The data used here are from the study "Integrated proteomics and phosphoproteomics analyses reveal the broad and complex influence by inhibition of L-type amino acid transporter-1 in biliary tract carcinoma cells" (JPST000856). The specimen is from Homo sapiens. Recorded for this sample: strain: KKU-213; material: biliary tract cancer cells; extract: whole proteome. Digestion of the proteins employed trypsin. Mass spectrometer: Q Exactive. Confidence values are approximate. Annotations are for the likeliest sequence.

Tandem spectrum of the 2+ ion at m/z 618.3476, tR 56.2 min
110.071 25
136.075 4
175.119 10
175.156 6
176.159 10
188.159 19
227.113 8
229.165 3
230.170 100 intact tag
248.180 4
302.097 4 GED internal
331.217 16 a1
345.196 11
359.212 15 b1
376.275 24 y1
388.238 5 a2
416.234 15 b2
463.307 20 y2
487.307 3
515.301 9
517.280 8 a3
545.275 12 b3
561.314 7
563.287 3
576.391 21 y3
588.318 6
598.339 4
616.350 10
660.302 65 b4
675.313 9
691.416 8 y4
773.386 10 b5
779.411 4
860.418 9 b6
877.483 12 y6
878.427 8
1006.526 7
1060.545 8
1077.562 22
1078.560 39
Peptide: [+229.1629]-EGEDLSK[+229.1629]
Confidence: 99%
Alternative assignments: none
Chemical formula: C47[13C]8H92N10[15N]2O19
Explained intensity: 59%
Bond coverage: 6 of 6
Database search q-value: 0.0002
Measured neutral mass: 1234.681 Da